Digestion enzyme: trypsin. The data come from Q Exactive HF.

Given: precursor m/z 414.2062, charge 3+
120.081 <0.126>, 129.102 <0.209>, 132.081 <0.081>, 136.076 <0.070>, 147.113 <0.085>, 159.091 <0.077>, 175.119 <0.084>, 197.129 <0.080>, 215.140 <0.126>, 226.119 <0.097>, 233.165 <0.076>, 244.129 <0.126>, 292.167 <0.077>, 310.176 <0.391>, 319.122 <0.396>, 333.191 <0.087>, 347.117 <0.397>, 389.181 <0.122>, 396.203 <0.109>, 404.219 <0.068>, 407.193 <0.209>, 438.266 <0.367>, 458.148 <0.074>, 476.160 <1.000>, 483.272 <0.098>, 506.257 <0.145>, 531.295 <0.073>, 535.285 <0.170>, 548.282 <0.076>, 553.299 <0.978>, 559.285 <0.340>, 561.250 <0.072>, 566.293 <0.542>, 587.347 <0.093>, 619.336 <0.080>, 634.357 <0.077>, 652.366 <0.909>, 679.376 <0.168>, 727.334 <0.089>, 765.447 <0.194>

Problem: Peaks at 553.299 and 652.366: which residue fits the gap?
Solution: Delta = 99.067; match: valine (V) (residue mass 99.068).

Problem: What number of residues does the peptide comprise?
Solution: The peptide is 9 residues long.

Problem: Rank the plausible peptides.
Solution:
* C(+57.02)WEIVDKYK 99%

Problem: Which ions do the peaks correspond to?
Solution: y1-H2O+ = 129.102, imm Y = 136.076, y1+ = 147.113, imm W = 159.091, DK internal = 244.129, y2-H2O+ = 292.167, y2+ = 310.176, a2+ = 319.122, b2+ = 347.117, DKY internal = 407.193, y3+ = 438.266, b3-H2O+ = 458.148, b3+ = 476.160, VDKY internal = 506.257, y4-H2O+ = 535.285, y4+ = 553.299, y5-H2O+ = 634.357, y5+ = 652.366, y6+ = 765.447

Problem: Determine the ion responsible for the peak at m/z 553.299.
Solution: At m/z 553.299 the ion is y4+, which denotes the last 4 residues (DKYK), charge 1+.

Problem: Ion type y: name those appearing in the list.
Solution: y1, y2, y3, y4, y5 and y6.

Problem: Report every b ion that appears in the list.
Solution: b2 and b3.

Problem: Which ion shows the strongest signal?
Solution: Assignment for m/z 476.160: b3+, i.e. the first 3 residues (CWE), charge 1+.